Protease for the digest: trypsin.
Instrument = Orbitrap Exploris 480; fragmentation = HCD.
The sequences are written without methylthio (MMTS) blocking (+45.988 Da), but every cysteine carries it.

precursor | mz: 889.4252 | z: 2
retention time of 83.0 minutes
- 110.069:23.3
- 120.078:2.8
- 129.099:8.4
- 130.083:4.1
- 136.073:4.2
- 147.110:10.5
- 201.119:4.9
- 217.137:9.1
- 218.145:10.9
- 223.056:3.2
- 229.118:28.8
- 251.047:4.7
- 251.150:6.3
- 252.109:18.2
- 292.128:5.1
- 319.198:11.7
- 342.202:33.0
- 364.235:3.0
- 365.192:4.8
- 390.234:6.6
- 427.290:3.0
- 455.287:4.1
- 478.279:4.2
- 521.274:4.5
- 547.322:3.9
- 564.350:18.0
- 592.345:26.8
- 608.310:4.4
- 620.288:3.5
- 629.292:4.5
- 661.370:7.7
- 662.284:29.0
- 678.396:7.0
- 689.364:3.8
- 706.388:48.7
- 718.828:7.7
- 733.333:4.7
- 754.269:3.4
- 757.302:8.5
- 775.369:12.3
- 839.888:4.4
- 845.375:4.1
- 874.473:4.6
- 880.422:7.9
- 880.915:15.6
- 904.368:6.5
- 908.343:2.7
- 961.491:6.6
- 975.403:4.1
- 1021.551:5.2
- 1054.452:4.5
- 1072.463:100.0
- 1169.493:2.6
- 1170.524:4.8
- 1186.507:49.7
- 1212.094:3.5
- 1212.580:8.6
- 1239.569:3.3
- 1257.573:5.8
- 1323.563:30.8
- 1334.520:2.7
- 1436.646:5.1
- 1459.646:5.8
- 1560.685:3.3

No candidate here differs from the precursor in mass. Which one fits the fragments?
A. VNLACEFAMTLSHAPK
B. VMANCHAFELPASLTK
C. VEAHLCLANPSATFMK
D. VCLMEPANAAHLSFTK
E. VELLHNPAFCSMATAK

E, which is VELLHNPAFCSMATAK.

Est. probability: 0.99
Ions assigned:
319.198,y3
390.234,y4
521.274,y5
608.310,y6
757.302,y7
904.368,y8
975.403,y9
1072.463,y10
1186.507,y11
1323.563,y12
662.284,y12++
1436.646,y13
718.828,y13++
775.369,y14++
839.888,y15++
229.118,b2
342.202,b3
455.287,b4
592.345,b5
706.388,b6
874.473,b8
1021.551,b9
1257.573,b11
629.292,b11++
1459.646,b13
1560.685,b14
1054.452,y10-H2O
689.364,b6-NH3
1239.569,b11-H2O
620.288,b11-H2O++
427.290,a4
564.350,a5
678.396,a6
880.422,precursor-H2O++
880.915,precursor-NH3++
251.150,internal LH
252.109,internal HN
364.235,internal LLH
365.192,internal LHN
478.279,internal LLHN
110.069,Imm-H
120.078,Imm-F